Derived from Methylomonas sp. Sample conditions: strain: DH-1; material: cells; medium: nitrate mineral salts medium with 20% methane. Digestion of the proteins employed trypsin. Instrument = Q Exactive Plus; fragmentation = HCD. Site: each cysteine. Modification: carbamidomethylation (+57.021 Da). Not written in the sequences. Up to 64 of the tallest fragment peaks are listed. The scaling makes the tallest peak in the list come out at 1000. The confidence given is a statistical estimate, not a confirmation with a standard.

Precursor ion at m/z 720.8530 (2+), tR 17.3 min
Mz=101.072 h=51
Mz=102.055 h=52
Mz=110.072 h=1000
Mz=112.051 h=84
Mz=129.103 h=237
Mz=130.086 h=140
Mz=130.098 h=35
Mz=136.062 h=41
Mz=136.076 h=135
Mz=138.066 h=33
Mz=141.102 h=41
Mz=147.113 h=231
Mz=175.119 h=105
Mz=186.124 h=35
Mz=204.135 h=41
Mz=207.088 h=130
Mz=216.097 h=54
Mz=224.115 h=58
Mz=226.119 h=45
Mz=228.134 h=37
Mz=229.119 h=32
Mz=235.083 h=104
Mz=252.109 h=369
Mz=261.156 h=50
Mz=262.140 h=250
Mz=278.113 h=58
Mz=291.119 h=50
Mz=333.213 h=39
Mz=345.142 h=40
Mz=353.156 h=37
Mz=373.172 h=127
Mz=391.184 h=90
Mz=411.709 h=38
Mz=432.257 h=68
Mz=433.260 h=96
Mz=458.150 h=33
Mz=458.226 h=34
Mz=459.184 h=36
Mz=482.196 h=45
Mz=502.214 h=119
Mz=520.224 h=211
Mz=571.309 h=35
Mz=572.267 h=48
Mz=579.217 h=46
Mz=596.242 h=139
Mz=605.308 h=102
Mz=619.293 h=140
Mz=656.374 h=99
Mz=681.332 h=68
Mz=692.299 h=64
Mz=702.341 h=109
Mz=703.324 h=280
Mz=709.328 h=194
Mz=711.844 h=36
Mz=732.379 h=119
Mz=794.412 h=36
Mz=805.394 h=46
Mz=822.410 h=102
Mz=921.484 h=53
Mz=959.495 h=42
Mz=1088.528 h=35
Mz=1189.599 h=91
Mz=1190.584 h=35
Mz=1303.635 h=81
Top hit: HNTENILVEEDK [high]
Modifications: none; Formula: C60H97N17O24; Calculated mass: 1439.6892 Da; Error: +1.5 ppm; Matched intensity: 70%; Bonds covered: 11 of 11; Order taken from the database: none
Fragment annotation: [(147.113, "y_1"), (262.140, "y_2"), (391.184, "y_3"), (520.224, "y_4"), (619.293, "y_5"), (732.379, "y_6"), (959.495, "y_8"), (1189.599, "y_10"), (1303.635, "y_11"), (252.109, "b_2"), (353.156, "b_3"), (482.196, "b_4"), (596.242, "b_5"), (709.328, "b_6"), (822.410, "b_7"), (411.709, "b_7^2"), (921.484, "b_8"), (129.103, "y_1-H2O"), (130.086, "y_1-NH3"), (373.172, "y_3-H2O"), (502.214, "y_4-H2O"), (235.083, "b_2-NH3"), (579.217, "b_5-NH3"), (692.299, "b_6-NH3"), (224.115, "a_2"), (681.332, "a_6"), (794.412, "a_7"), (711.844, "precursor-H2O^2"), (216.097, "int NT"), (228.134, "int NI"), (229.119, "int VE"), (345.142, "int NTE"), (458.226, "int TENI"), (459.184, "int NTEN"), (102.055, "imm(E)"), (110.072, "imm(H)")]